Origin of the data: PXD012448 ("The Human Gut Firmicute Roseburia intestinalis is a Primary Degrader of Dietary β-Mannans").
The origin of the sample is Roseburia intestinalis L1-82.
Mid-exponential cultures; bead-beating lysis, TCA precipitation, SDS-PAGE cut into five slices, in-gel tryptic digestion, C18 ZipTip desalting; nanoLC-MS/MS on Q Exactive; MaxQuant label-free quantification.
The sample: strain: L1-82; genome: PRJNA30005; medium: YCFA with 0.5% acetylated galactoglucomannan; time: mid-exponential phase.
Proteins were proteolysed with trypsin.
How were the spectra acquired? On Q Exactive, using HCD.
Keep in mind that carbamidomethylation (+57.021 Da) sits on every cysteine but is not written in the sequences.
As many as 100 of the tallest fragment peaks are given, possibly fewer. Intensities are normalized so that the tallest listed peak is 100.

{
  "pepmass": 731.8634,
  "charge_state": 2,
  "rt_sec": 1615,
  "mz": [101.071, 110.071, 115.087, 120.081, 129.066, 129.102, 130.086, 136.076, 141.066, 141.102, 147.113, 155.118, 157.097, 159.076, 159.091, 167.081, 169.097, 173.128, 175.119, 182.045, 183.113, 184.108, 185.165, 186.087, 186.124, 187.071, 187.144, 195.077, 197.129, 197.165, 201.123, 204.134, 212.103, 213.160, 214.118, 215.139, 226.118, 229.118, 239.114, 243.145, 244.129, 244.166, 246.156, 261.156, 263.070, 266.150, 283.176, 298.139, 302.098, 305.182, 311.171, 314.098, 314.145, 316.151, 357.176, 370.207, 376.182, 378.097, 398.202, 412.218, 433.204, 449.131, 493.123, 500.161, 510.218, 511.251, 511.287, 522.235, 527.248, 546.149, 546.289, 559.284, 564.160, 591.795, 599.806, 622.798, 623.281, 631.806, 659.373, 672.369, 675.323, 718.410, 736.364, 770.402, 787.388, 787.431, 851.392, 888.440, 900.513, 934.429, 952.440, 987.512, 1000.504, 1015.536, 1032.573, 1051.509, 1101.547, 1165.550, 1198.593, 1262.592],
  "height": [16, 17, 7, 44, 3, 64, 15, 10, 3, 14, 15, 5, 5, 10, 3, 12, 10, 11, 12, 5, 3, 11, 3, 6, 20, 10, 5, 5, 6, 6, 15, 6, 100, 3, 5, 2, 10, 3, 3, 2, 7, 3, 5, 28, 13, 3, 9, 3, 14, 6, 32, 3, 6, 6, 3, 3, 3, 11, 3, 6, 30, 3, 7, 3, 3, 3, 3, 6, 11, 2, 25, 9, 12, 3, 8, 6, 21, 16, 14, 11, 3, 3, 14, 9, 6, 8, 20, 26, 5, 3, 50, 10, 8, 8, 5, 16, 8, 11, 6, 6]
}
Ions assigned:
173.128,a2
175.119,y1
183.113,b2-H2O
201.123,b2
246.156,y2
298.139,internal-VTD-H2O
311.171,internal-PNV
316.151,internal-VTD
398.202,internal-SPNV
412.218,b4
511.287,b5
522.235,y4
527.248,internal-PNVTD
559.284,y5-CH4SO
599.806,y11-CH4SO++
622.798,y11-H2O++
623.281,y5
631.806,y11++
672.369,y6-CH4SO
675.323,y12++
736.364,y6
851.392,y7
888.440,y8-CH4SO
934.429,y8-H2O
952.440,y8
987.512,y9-CH4SO
1051.509,y9
1101.547,y10-CH4SO
1165.550,y10
Potential peptides: {"LSPNVTDITEM[Oxidation]AR": 0.99}
Theoretical neutral mass: 1461.7133 Da
Error: -0.7 ppm
Residues whose order the peaks leave open: E10-M11
Probable second peptide in the scan: ADDM[Oxidation]DIQILGDNK [z=2] - y1 147.113, b2 187.071, y2 261.156, b3 302.098, y3 376.182, y4 433.204, b4 449.131, y5 546.289, b5 564.160, y6 659.373, y7 787.431, y8 900.513, y9 1015.536